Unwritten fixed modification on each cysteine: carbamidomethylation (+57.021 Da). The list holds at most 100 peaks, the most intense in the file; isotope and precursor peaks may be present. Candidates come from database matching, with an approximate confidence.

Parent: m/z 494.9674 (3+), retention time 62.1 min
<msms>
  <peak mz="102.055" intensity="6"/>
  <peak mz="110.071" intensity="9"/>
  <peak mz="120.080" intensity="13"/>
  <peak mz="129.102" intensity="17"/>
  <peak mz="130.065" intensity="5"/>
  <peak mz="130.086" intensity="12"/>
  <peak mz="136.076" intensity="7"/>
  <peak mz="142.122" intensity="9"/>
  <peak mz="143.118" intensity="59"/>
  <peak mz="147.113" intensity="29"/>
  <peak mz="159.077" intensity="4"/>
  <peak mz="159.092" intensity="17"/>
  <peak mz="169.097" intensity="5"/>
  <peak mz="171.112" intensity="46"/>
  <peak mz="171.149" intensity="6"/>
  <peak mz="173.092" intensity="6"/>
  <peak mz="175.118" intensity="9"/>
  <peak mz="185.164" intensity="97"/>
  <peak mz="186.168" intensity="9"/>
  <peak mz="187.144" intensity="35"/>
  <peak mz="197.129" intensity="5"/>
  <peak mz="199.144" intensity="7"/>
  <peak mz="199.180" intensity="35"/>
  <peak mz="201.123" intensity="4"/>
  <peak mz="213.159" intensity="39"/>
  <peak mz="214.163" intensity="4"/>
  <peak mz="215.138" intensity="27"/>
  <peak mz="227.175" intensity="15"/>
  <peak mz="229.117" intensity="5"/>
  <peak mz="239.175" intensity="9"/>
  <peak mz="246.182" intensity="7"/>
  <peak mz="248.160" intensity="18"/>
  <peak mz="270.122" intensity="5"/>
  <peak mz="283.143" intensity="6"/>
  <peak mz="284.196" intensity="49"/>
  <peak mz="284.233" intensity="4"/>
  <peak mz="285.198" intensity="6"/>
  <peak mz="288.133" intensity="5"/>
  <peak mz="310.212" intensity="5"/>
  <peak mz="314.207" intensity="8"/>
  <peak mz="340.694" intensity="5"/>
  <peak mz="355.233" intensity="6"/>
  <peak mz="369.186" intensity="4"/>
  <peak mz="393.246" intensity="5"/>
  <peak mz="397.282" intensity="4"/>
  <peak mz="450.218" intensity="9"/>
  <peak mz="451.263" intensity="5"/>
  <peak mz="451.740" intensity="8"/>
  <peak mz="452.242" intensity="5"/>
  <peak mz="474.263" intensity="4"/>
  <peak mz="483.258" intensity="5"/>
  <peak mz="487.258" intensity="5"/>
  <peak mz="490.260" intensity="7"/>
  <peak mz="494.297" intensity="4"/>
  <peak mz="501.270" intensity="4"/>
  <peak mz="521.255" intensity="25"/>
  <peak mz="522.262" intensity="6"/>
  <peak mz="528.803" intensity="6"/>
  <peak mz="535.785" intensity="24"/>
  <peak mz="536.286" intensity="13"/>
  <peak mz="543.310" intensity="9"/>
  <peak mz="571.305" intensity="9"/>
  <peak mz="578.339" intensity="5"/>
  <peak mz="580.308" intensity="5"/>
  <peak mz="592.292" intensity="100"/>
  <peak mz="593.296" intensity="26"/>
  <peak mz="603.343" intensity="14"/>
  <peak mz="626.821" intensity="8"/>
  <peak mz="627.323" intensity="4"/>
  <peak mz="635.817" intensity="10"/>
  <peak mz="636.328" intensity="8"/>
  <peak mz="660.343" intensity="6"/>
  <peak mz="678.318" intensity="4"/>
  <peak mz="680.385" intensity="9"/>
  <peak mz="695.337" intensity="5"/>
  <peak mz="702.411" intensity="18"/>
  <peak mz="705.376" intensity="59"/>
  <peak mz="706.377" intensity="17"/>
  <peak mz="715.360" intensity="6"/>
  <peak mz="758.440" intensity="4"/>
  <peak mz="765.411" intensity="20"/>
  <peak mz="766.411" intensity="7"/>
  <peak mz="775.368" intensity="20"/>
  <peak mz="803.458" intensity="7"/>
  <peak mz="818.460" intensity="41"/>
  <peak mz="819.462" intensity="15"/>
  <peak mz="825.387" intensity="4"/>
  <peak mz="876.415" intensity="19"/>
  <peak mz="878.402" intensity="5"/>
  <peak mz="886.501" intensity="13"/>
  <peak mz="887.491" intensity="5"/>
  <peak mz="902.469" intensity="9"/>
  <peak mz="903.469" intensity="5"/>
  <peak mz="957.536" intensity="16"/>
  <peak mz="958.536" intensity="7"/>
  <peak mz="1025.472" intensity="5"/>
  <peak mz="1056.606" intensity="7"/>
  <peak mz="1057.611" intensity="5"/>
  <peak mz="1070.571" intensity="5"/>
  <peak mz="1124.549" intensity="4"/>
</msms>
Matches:
1. ITIVVAGASKPAVEK, very likely
Modifications: none
Calculated mass: 1481.8817 Da
Mass error: -0.9 ppm
Intensity explained: 16%
Backbone bonds with an ion: 8 of 14
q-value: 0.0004
Order not fixed by the main ion series: I1-T2, G7-A8, S9-K10, P11-E14
Labelled peaks: a2 at 187.144 | y1 at 147.113 | b2 at 215.138 | y1-H2O at 129.102 | y10 at 957.536 | y9 at 886.501 | y1-NH3 at 130.086 | y5 at 543.310 | y10 13C at 958.536 | y11 at 1056.606 | y11++ at 528.803 | imm(E) at 102.055 | y12++ at 578.339 | b2-H2O at 197.129 | y11 13C at 1057.611 | b3-H2O at 310.212 | y2-NH3++ at 130.065 | y7 at 758.440
Further peaks fit a co-eluting peptide: GILIAASDTK (2+, m/z 494.79): b2 at 171.112 | y2 at 248.160 | b3 at 284.196 | b4 at 397.282 | y4 at 450.218 | y5 at 521.255 | y6 at 592.292 | y7 at 705.376 | y8 at 818.460

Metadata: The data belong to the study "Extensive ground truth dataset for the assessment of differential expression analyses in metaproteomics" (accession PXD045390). The enzyme used for digestion was trypsin. The fragmentation method was HCD, and the measurements were made on Orbitrap Exploris 480.